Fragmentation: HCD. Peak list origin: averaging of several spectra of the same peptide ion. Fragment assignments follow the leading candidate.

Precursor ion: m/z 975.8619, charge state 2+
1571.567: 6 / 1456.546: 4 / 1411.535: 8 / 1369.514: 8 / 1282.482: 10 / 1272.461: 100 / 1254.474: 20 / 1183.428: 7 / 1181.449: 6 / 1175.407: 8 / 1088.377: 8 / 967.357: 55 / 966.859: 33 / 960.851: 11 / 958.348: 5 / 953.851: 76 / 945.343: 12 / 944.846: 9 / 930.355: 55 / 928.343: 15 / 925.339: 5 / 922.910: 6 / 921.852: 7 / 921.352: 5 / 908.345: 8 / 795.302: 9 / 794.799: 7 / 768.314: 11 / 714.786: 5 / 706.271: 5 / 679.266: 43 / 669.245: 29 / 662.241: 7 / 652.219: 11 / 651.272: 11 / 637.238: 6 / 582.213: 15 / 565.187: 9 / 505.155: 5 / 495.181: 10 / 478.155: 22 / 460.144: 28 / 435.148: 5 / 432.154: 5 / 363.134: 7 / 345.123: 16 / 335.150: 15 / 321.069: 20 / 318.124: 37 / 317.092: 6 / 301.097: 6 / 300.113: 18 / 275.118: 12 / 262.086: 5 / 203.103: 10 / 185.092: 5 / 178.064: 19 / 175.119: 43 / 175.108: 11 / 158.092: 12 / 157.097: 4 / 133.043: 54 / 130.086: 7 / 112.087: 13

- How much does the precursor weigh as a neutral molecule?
  Using (m/z − 1.00728) × 2, the mass is 1949.709 Da.

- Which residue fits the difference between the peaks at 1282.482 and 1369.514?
  Peak-to-peak difference 87.032; matches serine (S), residue mass 87.032.

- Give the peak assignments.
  {"175.12": "y1", "335.15": "y2", "495.18": "y3", "582.21": "y4", "669.25": "y5", "768.31": "y6", "928.34": "y7", "1088.38": "y8", "1175.41": "y9", "1272.46": "y10", "714.79": "y11++", "794.80": "y12++", "925.34": "y14++", "203.10": "b2", "363.13": "b3", "679.27": "b5", "1282.48": "b10", "1369.51": "b11", "1456.55": "b12", "158.09": "y1-NH3", "318.12": "y2-NH3", "478.16": "y3-NH3", "565.19": "y4-NH3", "652.22": "y5-NH3", "1411.54": "y11-NH3", "706.27": "y11-NH3++", "1571.57": "y12-NH3", "185.09": "b2-H2O", "345.12": "b3-H2O", "505.16": "b4-H2O", "662.24": "b5-NH3", "175.11": "a2", "651.27": "a5", "1254.47": "a10", "966.86": "prec-H2O++", "967.36": "prec-NH3++", "262.09": "int(TC(cam))", "321.07": "int(C(cam)C(cam))", "112.09": "Imm-R-NH3", "133.04": "Imm-C(cam)", "795.30": "y12++ 13C"}

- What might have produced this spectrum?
  TTC(cam)C(cam)RPSC(cam)C(cam)VSSC(cam)C(cam)R
Match confidence: high

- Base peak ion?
  m/z: 1272.461 | Ion: y10 | Description: the last 10 residues (PSCCVSSCCR), charge 1+